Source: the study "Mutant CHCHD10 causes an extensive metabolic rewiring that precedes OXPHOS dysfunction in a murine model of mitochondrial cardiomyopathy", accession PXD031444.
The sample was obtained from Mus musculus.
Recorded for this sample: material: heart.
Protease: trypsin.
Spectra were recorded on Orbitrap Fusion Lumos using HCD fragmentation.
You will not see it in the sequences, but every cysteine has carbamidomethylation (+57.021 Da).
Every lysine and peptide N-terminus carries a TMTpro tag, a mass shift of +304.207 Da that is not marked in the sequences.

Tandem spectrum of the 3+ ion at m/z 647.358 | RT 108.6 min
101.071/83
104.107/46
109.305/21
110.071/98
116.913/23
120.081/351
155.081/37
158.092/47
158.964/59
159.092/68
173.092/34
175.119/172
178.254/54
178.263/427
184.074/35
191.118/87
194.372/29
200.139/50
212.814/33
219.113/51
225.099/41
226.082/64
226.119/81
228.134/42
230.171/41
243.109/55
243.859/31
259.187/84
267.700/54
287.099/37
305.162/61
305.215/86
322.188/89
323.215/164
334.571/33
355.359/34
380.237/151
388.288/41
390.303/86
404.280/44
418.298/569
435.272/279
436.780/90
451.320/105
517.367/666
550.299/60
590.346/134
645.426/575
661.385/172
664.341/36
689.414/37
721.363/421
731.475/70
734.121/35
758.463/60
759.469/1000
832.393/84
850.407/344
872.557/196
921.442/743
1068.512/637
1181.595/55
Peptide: LVQNLFAEGNDLFR
Reliability: 0.99
Modifications: only the fixed ones
Monoisotopic mass: 1939.0488 Da
Matched intensity: 74%
Bonds covered: 13 of 13
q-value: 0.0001
Measured neutral mass: 1939.052 Da
Annotated peaks:
101.071/83 = Imm-Q
104.107/46 = ?
109.305/21 = ?
110.071/98 = ?
116.913/23 = ?
120.081/351 = Imm-F
155.081/37 = ?
158.092/47 = y(1)-17
158.964/59 = ?
159.092/68 = ?
173.092/34 = ?
175.119/172 = y(1)
178.254/54 = ?
178.263/427 = ?
184.074/35 = ?
191.118/87 = internal FA-28
194.372/29 = ?
200.139/50 = internal VQ-28
212.814/33 = ?
219.113/51 = internal FA
225.099/41 = ?
226.082/64 = ?
226.119/81 = ?
228.134/42 = internal VQ
230.171/41 = ?
243.109/55 = internal QN
243.859/31 = ?
259.187/84 = ?
267.700/54 = ?
287.099/37 = internal GND
305.162/61 = y(2)-17
305.215/86 = whole tag
322.188/89 = y(2)
323.215/164 = ?
334.571/33 = ?
355.359/34 = ?
380.237/151 = ?
388.288/41 = ?
390.303/86 = a(1)
404.280/44 = ?
418.298/569 = b(1)
435.272/279 = y(3)
436.780/90 = ?
451.320/105 = ?
517.367/666 = b(2)
550.299/60 = y(4)
590.346/134 = ?
645.426/575 = b(3)
661.385/172 = ?
664.341/36 = y(5)
689.414/37 = ?
721.363/421 = y(6)
731.475/70 = a(4)
734.121/35 = ?
758.463/60 = ?
759.469/1000 = b(4)
832.393/84 = y(7)-18
850.407/344 = y(7)
872.557/196 = b(5)
921.442/743 = y(8)
1068.512/637 = y(9)
1181.595/55 = y(10)